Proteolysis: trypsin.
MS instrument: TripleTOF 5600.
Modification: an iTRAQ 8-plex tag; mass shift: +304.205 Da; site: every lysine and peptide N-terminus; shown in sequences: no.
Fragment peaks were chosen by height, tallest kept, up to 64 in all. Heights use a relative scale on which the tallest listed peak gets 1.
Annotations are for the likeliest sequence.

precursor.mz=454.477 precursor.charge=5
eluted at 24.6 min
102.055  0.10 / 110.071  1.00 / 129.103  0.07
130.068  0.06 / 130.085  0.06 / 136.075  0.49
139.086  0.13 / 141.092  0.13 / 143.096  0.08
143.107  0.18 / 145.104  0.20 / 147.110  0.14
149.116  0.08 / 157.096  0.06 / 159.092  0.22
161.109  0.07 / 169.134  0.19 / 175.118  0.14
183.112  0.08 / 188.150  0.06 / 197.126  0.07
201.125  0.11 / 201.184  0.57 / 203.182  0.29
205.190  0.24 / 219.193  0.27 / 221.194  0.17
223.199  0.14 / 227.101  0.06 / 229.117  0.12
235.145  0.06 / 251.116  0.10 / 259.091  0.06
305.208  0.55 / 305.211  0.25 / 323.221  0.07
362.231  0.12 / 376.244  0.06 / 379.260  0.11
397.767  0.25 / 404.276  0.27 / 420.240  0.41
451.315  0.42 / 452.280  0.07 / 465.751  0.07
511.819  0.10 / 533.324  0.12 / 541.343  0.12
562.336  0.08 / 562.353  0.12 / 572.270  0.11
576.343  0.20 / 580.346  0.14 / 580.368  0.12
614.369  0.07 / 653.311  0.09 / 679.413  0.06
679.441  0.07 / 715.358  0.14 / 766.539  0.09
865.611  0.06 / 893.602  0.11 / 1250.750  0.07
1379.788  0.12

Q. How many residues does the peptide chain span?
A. Length: 12 residues.

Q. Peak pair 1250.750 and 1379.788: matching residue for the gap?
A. Observed 129.038, residue mass 129.043, matched to glutamate (E).

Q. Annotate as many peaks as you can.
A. 451.315 (y1 +K); 362.231 (b1 +G); 397.767 (b2^2 +K); 893.602 (b3 +V); 511.819 (b4^2 +E); 576.343 (b5^2 +E); 1250.750 (b6 +V); 1379.788 (b7 +E); 562.353 (y2-H2O); 766.539 (a2); 865.611 (a3); 102.055 (Imm-E); 305.211 (tag ion)

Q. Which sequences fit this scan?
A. GKVEEVELPVEK [99%]

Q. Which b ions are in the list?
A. b1, b2, b3, b4, b5, b6 and b7.

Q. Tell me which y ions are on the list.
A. y1.

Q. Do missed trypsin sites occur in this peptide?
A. 1 (after K2).